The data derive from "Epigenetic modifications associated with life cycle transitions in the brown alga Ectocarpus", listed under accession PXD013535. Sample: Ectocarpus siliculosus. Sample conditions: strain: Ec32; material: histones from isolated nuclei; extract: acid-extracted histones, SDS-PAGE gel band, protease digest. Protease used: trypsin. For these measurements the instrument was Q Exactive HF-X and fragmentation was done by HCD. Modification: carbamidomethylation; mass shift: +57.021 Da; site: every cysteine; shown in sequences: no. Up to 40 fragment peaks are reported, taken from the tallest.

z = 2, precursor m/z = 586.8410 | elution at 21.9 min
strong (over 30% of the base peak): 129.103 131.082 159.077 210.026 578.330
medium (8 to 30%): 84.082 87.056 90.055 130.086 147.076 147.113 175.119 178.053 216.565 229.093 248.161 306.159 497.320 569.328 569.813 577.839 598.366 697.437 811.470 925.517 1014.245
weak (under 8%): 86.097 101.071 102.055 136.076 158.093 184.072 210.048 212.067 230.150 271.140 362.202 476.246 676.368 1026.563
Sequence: QRIVTVNNTK
Confidence: 0.99
Precursor error: +0.1 ppm | Bonds covered: 6 of 9 | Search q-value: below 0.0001 | Source protein: ATP synthase gamma chain, chloroplastic (ATP, D8LBF0) | Protein's organism: Ectocarpus siliculosus
Peak assignments: 147.113 (y1), 248.161 (y2), 362.202 (y3), 476.246 (y4), 676.368 (y6), 497.320 (b4), 598.366 (b5), 697.437 (b6), 811.470 (b7), 925.517 (b8), 1026.563 (b9), 129.103 (y1-H2O), 130.086 (y1-NH3), 230.150 (y2-H2O), 101.071 (a1), 577.839 (p-H2O^2+), 578.330 (p-NH3^2+), 84.082 (imm(K-NH3)), 86.097 (imm(L/I)), 87.056 (imm(N))